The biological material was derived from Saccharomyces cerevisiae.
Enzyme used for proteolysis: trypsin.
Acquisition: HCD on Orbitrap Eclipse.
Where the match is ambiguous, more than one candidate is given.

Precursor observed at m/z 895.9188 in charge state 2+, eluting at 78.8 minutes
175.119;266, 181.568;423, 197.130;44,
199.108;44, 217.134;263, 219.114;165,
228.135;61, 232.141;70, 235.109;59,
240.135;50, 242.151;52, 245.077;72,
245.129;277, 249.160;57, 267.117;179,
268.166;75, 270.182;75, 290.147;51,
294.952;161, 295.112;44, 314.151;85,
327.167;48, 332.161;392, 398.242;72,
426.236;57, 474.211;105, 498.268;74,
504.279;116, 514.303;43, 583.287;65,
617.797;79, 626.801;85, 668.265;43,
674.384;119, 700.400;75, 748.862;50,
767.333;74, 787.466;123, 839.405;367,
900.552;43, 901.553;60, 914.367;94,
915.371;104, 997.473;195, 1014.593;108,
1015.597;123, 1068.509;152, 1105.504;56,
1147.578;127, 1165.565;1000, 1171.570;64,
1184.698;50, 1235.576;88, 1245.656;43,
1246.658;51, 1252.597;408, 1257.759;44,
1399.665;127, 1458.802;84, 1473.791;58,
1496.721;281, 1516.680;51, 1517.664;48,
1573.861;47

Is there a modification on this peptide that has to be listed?
None.

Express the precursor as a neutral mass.
With 1.00728 as the proton mass, (m/z − 1.00728) × 2 = 1789.823 Da.

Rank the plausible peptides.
{"YMPFSPAGTPFGFTDR": 0.99}

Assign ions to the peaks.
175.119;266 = y1, 181.568;423 = unknown, 197.130;44 = unknown,
199.108;44 = internal-TP, 217.134;263 = internal-PF-CO, 219.114;165 = unknown,
228.135;61 = unknown, 232.141;70 = unknown, 235.109;59 = internal-FS,
240.135;50 = unknown, 242.151;52 = unknown, 245.077;72 = unknown,
245.129;277 = internal-PF, 249.160;57 = unknown, 267.117;179 = a2,
268.166;75 = unknown, 270.182;75 = unknown, 290.147;51 = y2,
294.952;161 = unknown, 295.112;44 = b2, 314.151;85 = internal-PFS-H2O,
327.167;48 = internal-PAGT, 332.161;392 = internal-PFS, 398.242;72 = unknown,
426.236;57 = unknown, 474.211;105 = unknown, 498.268;74 = unknown,
504.279;116 = unknown, 514.303;43 = unknown, 583.287;65 = y11++,
617.797;79 = y12-H2O++, 626.801;85 = y12++, 668.265;43 = unknown,
674.384;119 = unknown, 700.400;75 = unknown, 748.862;50 = y14++,
767.333;74 = unknown, 787.466;123 = unknown, 839.405;367 = y7,
900.552;43 = unknown, 901.553;60 = unknown, 914.367;94 = unknown,
915.371;104 = unknown, 997.473;195 = y9, 1014.593;108 = unknown,
1015.597;123 = unknown, 1068.509;152 = y10, 1105.504;56 = unknown,
1147.578;127 = unknown, 1165.565;1000 = y11, 1171.570;64 = unknown,
1184.698;50 = unknown, 1235.576;88 = unknown, 1245.656;43 = unknown,
1246.658;51 = unknown, 1252.597;408 = y12, 1257.759;44 = unknown,
1399.665;127 = y13, 1458.802;84 = unknown, 1473.791;58 = unknown,
1496.721;281 = y14, 1516.680;51 = unknown, 1517.664;48 = unknown,
1573.861;47 = unknown

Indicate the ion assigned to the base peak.
The signal at m/z 1165.565 corresponds to y11, namely the last 11 residues (PAGTPFGFTDR), charge 1+.